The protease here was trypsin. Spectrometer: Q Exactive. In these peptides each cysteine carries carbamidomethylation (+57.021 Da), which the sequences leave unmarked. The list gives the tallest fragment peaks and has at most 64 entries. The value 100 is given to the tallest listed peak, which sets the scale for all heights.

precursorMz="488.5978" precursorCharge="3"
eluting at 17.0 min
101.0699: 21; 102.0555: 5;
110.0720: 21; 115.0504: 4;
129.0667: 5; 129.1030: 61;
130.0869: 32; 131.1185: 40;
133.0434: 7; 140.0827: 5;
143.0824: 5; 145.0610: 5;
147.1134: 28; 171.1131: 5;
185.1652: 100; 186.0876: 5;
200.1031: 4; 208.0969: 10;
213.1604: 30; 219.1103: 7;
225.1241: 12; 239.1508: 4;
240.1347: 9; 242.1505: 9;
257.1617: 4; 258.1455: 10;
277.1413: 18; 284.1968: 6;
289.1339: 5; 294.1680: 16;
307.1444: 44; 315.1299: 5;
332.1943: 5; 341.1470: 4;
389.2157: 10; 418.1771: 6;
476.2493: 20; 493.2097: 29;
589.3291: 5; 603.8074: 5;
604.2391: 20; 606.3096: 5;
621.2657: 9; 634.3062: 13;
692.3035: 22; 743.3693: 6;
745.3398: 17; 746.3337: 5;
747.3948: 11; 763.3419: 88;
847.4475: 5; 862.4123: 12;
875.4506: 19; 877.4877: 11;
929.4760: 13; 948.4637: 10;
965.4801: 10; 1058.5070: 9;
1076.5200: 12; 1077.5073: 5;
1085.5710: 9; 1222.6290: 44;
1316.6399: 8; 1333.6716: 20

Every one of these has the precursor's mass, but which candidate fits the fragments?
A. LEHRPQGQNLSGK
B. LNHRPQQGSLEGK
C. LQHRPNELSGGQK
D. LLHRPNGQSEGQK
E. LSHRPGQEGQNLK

C fits best.

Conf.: firm
Assignments: imm(Q) = 101.07, imm(E) = 102.06, imm(H) = 110.07, y1-H2O = 129.10, y1-NH3 = 130.09, y1 = 147.11, b2-NH3 = 225.12, b2 = 242.15, y2-H2O = 257.16, y2-NH3 = 258.15, y3 = 332.19, internal PNE = 341.15, y4 = 389.22, y5 = 476.25, y6 = 589.33, b7 = 875.45, y9 = 929.48, y10 = 1085.57, y11 = 1222.63, y12-NH3 = 1333.67
Another precursor seems to contribute: IVAAQGECK/2 at m/z 488.25, with b2 = 213.16, b3 = 284.20, y2 = 307.14, y4 = 493.21, y5 = 621.27, y6 = 692.30, y7 = 763.34, y8 = 862.41